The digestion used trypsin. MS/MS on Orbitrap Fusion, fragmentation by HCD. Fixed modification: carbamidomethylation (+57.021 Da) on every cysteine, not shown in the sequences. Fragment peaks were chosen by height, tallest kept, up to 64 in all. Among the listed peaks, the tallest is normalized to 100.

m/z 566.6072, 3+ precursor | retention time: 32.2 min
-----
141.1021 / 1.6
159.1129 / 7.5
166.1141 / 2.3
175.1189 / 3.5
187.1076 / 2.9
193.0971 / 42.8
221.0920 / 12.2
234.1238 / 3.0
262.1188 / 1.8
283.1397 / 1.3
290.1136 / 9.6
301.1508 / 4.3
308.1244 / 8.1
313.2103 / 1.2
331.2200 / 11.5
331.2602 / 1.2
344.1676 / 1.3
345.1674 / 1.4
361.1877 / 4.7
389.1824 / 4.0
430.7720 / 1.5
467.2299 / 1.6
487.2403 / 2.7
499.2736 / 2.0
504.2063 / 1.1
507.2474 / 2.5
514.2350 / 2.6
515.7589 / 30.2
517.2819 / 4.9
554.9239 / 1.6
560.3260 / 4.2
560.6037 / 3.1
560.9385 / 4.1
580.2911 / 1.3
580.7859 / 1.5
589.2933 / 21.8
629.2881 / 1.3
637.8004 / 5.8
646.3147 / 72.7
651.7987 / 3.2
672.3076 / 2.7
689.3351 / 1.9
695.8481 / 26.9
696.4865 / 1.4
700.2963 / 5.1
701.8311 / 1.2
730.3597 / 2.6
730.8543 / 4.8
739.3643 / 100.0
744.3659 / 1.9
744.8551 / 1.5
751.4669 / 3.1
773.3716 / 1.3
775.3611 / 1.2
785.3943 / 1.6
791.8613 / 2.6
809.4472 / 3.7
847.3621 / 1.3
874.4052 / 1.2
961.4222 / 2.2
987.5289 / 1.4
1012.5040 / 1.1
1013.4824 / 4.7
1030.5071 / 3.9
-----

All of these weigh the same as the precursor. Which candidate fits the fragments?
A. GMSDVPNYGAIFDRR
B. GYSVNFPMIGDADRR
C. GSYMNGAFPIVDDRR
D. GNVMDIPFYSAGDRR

Result: B, GYSVNFPMIGDADRR. Matched b and y ions by option: 4 for A, 15 for B, 5 for C and 4 for D.

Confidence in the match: 99%
Assignments: 739.3643 (y(13)++) | 646.3147 (y(11)++) | 193.0971 (a(2)) | 515.7589 (y(9)++) | 695.8481 (y(12)++) | 589.2933 (y(10)++) | 221.0920 (b(2)) | 331.2200 (y(2)) | 290.1136 (b(3)-H2O) | 308.1244 (b(3)) | 159.1129 (int(SV-CO)) | 637.8004 (y(11)-NH3++) | 517.2819 (y(4)) | 730.8543 (y(13)-NH3++) | 361.1877 (int(VNF)) | 1013.4824 (y(9)-NH3) | 301.1508 (int(SVN)) | 560.9385 (parent-H2O+++ 13C) | 389.1824 (b(4)-H2O) | 1030.5071 (y(9)) | 175.1189 (y(1)) | 560.6037 (parent-H2O+++) | 234.1238 (int(NF-CO)) | 187.1076 (int(SV)) | 672.3076 (y(6)-NH3) | 730.3597 (y(13)-H2O++) | 514.2350 (int(PMIGD)) | 507.2474 (y(9)-NH3++) | 166.1141 (y(2)++) | 499.2736 (y(4)-H2O) | 689.3351 (y(6)) | 262.1188 (int(NF)) | 785.3943 (y(7)-NH3) | 467.2299 (y(8)++) | 345.1674 (y(6)++) | 580.2911 (y(10)-H2O++) | 283.1397 (int(SVN-H2O)) | 313.2103 (y(2)-H2O) | 504.2063 (b(5)-NH3) | 1012.5040 (y(9)-H2O)